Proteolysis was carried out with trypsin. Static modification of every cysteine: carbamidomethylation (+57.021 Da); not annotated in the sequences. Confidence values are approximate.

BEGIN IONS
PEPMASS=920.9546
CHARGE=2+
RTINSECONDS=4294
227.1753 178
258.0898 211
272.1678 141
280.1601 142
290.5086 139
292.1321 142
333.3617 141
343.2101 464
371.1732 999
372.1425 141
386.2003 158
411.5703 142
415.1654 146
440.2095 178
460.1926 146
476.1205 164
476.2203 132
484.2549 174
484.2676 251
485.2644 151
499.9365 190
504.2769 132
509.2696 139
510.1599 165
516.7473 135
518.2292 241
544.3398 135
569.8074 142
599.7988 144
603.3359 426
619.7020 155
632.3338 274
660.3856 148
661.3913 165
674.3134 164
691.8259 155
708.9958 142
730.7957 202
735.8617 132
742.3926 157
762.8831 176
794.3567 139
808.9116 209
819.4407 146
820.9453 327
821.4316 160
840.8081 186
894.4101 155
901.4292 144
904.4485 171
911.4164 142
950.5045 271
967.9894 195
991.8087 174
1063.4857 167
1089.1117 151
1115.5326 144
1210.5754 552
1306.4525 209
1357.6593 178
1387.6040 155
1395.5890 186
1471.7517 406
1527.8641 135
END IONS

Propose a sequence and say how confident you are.
1. PCILFFDEFESIAPR | very high, 99%

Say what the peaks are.
b2+ at 258.0898; y2+ at 272.1678; y3+ at 343.2101; b3+ at 371.1732; b4+ at 484.2549; y12++ at 735.8617; y7+ at 819.4407; y9+ at 1063.4857; y10+ at 1210.5754; y11+ at 1357.6593

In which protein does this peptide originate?
Peroxisomal ATPase PEX1 (PEX1, O43933), residues 934 to 948.

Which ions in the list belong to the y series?
y2, y3, y7, y9, y10, y11 and y12.